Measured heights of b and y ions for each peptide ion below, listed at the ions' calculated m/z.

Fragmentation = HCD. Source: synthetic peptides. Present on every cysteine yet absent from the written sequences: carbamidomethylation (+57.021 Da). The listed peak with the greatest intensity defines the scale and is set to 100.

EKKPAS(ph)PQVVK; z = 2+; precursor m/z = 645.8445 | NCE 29
147.113 16 y1
246.181 23 y2
258.145 9 b2
345.250 6 y3
386.240 18 b3
453.228 5 y8++
517.276 38 y9++
554.330 5 b5
570.361 40 y5
572.792 4 b10++
581.323 14 y10++
737.359 7 y6
905.449 100 y8
946.439 4 b8
1033.544 14 y9
1045.508 8 b9
1144.576 6 b10

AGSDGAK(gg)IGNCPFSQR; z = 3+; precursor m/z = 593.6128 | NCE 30
129.066 10 b2
175.119 6 y1
216.098 6 b3
303.178 3 y2
317.669 20 y5++
331.125 6 b4
388.146 3 b5
390.210 13 y3
397.684 10 y6++
459.183 3 b6
483.217 2 y8++
493.239 3 b10++
537.278 15 y4
539.759 2 y9++
573.254 6 b11++
634.331 100 y5
660.828 7 y10++
696.346 2 y11++
701.321 8 b7
724.857 5 y12++
782.370 4 y13++
794.361 15 y6
814.405 6 b8
825.886 2 y14++
854.397 3 y15++
871.427 3 b9
908.404 7 y7
965.426 25 y8
985.470 3 b10
1078.510 8 y9

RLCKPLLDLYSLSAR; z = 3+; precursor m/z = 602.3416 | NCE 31
175.119 19 y1
246.156 3 y2
270.192 6 b2
328.189 8 b5++
333.188 13 y3
348.687 3 y6++
384.731 22 b6++
430.223 13 b3
441.273 28 b7++
446.272 17 y4
498.787 55 b8++
533.304 80 y5
555.329 24 b9++
558.318 33 b4
624.353 4 y11++
636.860 6 b10++
680.376 5 b11++
696.367 100 y6
768.455 11 b6
809.452 48 y7
881.539 5 b7
924.479 62 y8
996.566 10 b8
1037.563 25 y9
1109.650 3 b9

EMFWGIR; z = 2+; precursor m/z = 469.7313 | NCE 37
175.119 43 y1
261.090 10 b2
288.203 7 y2
345.224 100 y3
531.304 94 y4
678.372 66 y5
809.413 6 y6

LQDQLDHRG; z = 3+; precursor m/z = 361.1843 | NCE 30
185.103 6 y3++
232.140 9 y2
242.150 6 b2
242.617 4 y4++
299.159 4 y5++
357.177 4 b3
363.188 2 y6++
369.199 100 y3
420.702 7 y7++
484.226 40 y4
484.731 1 y8++
485.235 10 b4
597.310 27 y5
598.320 7 b5
725.369 9 y6
840.396 5 y7

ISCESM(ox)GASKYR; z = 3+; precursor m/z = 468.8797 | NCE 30
175.119 14 y1
201.123 20 b2
338.182 8 y2
414.705 3 y7++
458.221 18 y8++
466.277 5 y3
522.743 20 y9++
553.309 22 y4
602.758 50 y10++
624.346 8 y5
646.274 100 y11++
681.368 38 y6
828.403 10 y7
915.435 21 y8
1044.478 12 y9

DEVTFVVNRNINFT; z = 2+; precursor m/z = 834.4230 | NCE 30
245.077 100 b2
344.145 50 b3
381.177 21 y3
445.193 32 b4
592.261 13 b5
644.338 12 b11++
691.330 17 b6
878.448 30 y7
977.516 61 y8
1060.542 13 b9
1076.585 46 y9
1174.585 20 b10
1223.653 26 y10
1287.669 43 b11
1324.701 23 y11